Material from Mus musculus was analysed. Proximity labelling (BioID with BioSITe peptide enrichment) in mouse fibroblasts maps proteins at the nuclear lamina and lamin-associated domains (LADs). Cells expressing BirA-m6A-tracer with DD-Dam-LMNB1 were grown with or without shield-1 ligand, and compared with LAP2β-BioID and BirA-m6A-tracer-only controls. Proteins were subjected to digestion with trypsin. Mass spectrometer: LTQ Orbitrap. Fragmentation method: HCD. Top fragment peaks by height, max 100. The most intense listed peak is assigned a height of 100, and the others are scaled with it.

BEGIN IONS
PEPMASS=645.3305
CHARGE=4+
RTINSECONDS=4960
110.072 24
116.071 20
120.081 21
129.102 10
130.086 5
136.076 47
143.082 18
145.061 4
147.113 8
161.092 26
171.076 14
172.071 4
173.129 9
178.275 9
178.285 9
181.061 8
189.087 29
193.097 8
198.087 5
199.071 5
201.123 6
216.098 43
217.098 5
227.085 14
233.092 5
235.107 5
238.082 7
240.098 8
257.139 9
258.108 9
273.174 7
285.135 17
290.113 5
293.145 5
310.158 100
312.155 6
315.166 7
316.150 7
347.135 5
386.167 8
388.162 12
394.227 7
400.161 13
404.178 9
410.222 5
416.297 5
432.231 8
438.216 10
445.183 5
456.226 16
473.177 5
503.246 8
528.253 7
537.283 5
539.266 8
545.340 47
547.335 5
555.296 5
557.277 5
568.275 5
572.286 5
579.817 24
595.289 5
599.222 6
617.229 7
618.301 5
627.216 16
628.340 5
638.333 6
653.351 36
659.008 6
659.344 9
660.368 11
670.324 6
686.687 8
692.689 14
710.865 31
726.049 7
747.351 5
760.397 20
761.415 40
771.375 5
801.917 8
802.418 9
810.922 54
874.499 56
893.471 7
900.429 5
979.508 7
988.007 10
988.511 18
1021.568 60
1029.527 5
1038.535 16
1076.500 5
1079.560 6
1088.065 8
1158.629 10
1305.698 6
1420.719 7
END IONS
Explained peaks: immonium H (110.072) | immonium F (120.081) | y_1-H2O (129.102) | y_1-NH3 (130.086) | y_1 (147.113) | a_2 (161.092) | b_2-H2O (171.076) | int. VT-CO (173.129) | b_2 (189.087) | int. SQ-H2O (198.087) | int. VT (201.123) | int. SQ (216.098) | int. FH-CO (257.139) | b_3-H2O (258.108) | y_4 2+ (273.174) | int. FH (285.135) | int. SQV (315.166) | int. TVD (316.150) | b_4-H2O (386.167) | int. DFH (400.161) | b_4 (404.178) | y_3 (416.297) | int. TK(bio)-H2O (438.216) | int. TK(bio) (456.226) | b_5 (503.246) | int. VTK(bio)-H2O (537.283) | int. TK(bio)T-H2O (539.266) | y_4 (545.340) | int. VTK(bio) (555.296) | int. TK(bio)T (557.277) | y_9 2+ (579.817) | y_10 2+ (653.351) | y_14 3+ (659.008) | y_14 3+ isotope (659.344) | y_5 (660.368) | int. K(bio)TVD (670.324) | y_15 3+ (692.689) | y_11 2+ (710.865) | y_12 2+ (760.397) | y_6 (761.415) | y_13-H2O 2+ (801.917) | y_13-H2O 2+ isotope (802.418) | y_13 2+ (810.922) | y_7 (874.499) | y_14 2+ (988.007) | y_14 2+ isotope (988.511) | y_8 (1021.568) | y_15-H2O 2+ (1029.527) | y_15 2+ (1038.535) | y_16-NH3 2+ (1079.560) | y_16 2+ (1088.065) | y_9 (1158.629) | y_10 (1305.698) | y_11 (1420.719)
Call: STSQVTK(bio)TVDFHFLTDERIK (90%)
Modifications: biotinylation on K7
Elemental formula: C114H180N30O36S
Bond coverage: 16 of 19
Protein match: Targeting protein for Xklp2 (Tpx2, A2APB8)
Location: 252-271
Order not shown by the fragments: S1-T2, S3-Q4, R18-I19